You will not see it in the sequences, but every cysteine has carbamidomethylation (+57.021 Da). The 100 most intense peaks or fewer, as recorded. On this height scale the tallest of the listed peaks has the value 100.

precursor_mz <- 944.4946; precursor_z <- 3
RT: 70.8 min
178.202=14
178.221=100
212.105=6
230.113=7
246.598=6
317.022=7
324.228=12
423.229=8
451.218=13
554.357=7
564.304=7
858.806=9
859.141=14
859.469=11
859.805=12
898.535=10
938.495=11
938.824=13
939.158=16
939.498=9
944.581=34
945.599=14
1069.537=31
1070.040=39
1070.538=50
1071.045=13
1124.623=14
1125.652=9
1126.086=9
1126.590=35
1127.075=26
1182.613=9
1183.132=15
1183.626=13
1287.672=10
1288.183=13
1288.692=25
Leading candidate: QEPLLIGSTK[+114.0429]SNMGHPEPASGLAALAK 60%
Neutral mass: 2830.462 Da
Interpreted peaks:
898.54,y10
1124.62,y12
1069.54,y21^2
1126.09,y22^2
1182.61,y23^2
1287.67,y25^2
451.22,b4-NH3
564.30,b5-NH3
230.11,a2
938.50,prec-H2O^3
324.23,internal-PLL
938.82,prec-H2O^3 M+1
939.16,prec-H2O^3 M+2
939.50,prec-H2O^3 M+3
1070.04,y21^2 M+1
1070.54,y21^2 M+2
1071.05,y21^2 M+3
1288.18,y25^2 M+1
1288.69,y25^2 M+2

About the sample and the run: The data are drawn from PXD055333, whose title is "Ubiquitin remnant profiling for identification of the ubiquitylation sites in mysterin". The biological source of the sample is Homo sapiens. Recorded for this sample: strain: HEK293T; material: cells; genotype: mysterin RING finger mutant (H4014N) overexpression; extract: K-ε-GG ubiquitin remnant peptide enrichment. enzyme=trypsin. Spectra were recorded on Orbitrap Fusion Lumos using HCD fragmentation.